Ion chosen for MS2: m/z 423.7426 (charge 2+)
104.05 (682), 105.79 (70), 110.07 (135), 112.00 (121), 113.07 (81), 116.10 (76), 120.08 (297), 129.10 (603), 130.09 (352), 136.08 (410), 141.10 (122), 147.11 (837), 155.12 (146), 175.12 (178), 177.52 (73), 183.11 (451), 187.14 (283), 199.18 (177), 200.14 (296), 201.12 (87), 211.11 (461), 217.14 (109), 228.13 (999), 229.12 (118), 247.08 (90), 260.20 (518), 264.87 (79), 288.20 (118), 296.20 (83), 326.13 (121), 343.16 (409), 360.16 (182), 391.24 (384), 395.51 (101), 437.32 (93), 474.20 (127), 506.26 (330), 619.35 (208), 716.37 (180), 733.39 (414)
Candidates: {"LNLDMLK": "very high"}
Chemical formula: C37H67N9O11S
Precursor error: +3.0 ppm
Bond coverage: 6 of 6
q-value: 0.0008
Protein: Exopolysaccharide biosynthesis protein (TPE_1113, S6A8C9)
Annotated peaks:
  104.05 imm. M
  129.10 y1-H2O
  130.09 y1-NH3
  147.11 y1
  200.14 a2
  201.12 LD-CO internal
  211.11 b2-NH3
  228.13 b2
  229.12 LD internal
  247.08 DM internal
  260.20 y2
  343.16 NLD internal
  360.16 LDM internal
  391.24 y3
  474.20 NLDM internal
  506.26 y4
  619.35 y5
  716.37 y6-NH3
  733.39 y6

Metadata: Recorded for this sample: organism: Treponema pedis; material: cell pellet. The digest was prepared with trypsin. Note that the instrument was Q Exactive.